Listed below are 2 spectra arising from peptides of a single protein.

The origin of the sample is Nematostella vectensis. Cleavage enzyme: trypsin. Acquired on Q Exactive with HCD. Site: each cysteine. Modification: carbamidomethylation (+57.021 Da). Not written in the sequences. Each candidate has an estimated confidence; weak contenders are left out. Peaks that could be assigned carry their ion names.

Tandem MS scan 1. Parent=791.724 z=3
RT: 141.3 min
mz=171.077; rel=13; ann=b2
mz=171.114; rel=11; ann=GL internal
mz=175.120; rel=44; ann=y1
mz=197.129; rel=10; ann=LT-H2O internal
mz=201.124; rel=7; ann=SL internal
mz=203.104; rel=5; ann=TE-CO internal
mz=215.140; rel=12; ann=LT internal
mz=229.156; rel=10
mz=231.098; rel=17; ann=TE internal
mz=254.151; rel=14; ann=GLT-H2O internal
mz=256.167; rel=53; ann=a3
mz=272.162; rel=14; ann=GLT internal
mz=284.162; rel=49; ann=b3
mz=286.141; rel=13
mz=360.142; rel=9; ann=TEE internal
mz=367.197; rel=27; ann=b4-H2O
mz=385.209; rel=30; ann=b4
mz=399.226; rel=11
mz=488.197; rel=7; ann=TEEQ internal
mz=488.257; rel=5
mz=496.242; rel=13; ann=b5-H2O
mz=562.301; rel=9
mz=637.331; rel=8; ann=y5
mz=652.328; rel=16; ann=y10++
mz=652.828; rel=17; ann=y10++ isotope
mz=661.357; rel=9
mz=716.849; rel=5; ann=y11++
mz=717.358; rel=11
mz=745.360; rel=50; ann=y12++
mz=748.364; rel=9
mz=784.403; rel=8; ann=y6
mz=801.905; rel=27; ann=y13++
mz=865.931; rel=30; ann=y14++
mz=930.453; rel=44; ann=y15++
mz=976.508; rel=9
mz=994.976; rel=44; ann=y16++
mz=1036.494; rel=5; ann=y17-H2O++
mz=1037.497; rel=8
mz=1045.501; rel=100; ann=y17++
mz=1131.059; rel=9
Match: [+42.0106]-AGLTEEQIGEYREAFSLFDR [99%]

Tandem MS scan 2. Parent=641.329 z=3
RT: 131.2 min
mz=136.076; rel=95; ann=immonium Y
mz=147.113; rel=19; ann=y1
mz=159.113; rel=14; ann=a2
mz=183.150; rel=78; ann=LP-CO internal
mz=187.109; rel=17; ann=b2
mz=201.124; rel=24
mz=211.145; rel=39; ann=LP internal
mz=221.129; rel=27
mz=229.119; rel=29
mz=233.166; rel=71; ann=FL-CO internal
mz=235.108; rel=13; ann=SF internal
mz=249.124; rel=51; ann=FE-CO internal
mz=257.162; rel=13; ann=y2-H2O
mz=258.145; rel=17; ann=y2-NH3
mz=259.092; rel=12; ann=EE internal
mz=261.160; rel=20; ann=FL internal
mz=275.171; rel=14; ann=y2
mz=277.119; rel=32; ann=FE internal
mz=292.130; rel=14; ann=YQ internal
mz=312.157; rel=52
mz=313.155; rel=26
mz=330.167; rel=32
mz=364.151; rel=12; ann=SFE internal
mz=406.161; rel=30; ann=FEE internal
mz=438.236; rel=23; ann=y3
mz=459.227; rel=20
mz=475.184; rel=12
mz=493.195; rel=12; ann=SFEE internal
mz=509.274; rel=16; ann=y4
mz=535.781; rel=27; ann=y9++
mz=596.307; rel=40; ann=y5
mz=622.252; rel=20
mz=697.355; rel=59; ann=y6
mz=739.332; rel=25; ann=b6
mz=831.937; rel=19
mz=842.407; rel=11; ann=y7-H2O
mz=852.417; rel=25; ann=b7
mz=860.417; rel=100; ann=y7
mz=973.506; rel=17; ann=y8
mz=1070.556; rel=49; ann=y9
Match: VSFEEFLPIYTSAYQK [99%]

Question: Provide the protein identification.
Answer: EF-hand domain-containing protein (NEMVEDRAFT_v1g177611, A7RGK2).

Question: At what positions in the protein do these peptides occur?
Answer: AGLTEEQIGEYREAFSLFDR (2-21), VSFEEFLPIYTSAYQK (63-78).

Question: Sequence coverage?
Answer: Coverage = 36/149 residues = 24%.